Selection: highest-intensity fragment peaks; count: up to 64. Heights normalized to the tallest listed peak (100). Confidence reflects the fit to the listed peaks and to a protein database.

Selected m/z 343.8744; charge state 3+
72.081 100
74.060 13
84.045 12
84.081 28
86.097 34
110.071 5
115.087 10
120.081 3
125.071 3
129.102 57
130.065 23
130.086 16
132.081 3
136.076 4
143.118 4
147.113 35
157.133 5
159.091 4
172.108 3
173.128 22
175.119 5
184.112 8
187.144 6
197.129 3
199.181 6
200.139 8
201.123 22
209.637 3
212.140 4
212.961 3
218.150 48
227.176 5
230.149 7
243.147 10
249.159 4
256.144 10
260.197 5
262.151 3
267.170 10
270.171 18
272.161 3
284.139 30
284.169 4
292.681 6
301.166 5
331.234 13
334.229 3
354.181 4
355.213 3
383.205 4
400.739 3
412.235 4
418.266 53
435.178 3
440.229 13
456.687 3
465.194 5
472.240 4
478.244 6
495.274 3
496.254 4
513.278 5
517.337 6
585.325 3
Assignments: 72.081 = immonium V | 74.060 = y(1)++ | 84.081 = immonium K-NH3 | 86.097 = immonium L/I | 129.102 = y(1)-H2O | 130.086 = y(1)-NH3 | 147.113 = y(1) | 159.091 = immonium W | 200.139 = y(2)-H2O | 201.123 = y(2)-NH3 | 209.637 = y(4)++ | 212.140 = b(2)-H2O | 218.150 = y(2) | 230.149 = b(2) | 256.144 = int. PW-CO | 272.161 = int. SLA | 284.139 = int. PW | 331.234 = y(3) | 383.205 = int. PWV | 400.739 = y(7)++ | 412.235 = int. KPW | 418.266 = y(4) | 495.274 = b(4)-H2O | 496.254 = b(4)-NH3 | 513.278 = b(4) | 517.337 = y(5)
Ranked matches: {"TKPWVSLAK": "secure"}
Theoretical neutral mass: 1028.6019 Da; Error: -0.5 ppm; Matched intensity: 68%; Cleavages seen: 6 of 8; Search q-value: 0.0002; Protein match: D-3-phosphoglycerate dehydrogenase (PHGDH, Q5EAD2); Taxon: Bos taurus; Specificity: one end was not made by the enzyme; Order taken from the database: T1-K2, P3-W4

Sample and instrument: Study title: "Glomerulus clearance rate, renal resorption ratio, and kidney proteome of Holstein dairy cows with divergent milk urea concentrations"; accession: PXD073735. The sample originates from Bos taurus. Conditions of this sample: strain: German Holstein; material: kidney cortex and medulla; medium: total mixed ration, 15% crude protein. The protease used was trypsin. Data acquired on Q Exactive HF.